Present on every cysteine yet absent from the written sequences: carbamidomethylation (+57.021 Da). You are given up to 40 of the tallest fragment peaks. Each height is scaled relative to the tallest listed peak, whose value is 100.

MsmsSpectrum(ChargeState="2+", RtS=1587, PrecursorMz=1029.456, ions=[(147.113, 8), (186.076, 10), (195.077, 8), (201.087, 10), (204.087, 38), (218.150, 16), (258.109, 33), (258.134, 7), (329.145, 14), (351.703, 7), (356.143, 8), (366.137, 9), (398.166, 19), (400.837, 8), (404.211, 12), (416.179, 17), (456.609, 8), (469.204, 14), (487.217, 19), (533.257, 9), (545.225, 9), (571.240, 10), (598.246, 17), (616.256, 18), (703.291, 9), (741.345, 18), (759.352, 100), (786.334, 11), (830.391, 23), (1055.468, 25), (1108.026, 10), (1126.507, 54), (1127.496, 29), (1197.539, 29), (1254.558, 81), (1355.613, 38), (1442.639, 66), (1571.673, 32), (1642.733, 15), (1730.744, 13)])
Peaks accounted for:
m/z 147.113: y1+
m/z 218.150: y2+
m/z 404.211: y4+
m/z 533.257: y5+
m/z 759.352: y7+
m/z 830.391: y8+
m/z 1055.468: y11+
m/z 1126.507: y12+
m/z 1197.539: y13+
m/z 1254.558: y14+
m/z 1355.613: y15+
m/z 1442.639: y16+
m/z 1571.673: y17+
m/z 1642.733: y18+
m/z 258.109: b3+
m/z 329.145: b4+
m/z 416.179: b5+
m/z 487.217: b6+
m/z 616.256: b7+
m/z 703.291: b8+
m/z 741.345: y7-H2O+
m/z 398.166: b5-H2O+
m/z 469.204: b6-H2O+
m/z 598.246: b7-H2O+
m/z 201.087: int(EA)
m/z 356.143: int(PEE)
Best match: AGEASAESTGAAD[Dehydrated]GAAPEEGEAK - 85%
PTMs: dehydration on D13
Calculated mass: 2056.8821 Da
Intensity explained: 80%
Backbone bonds with an ion: 16 of 22
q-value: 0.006
Protein match: Brain acid soluble protein 1 (Basp1, Q91XV3)
Residues: 124-146
Protein's organism: Mus musculus
Neutral mass: 2056.897 Da

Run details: Sample from Mus musculus. Sample details: material: brain tryptic digest; dose: 100 ng peptide injected. Proteolysis: trypsin. Data were collected with HCD fragmentation on Q Exactive.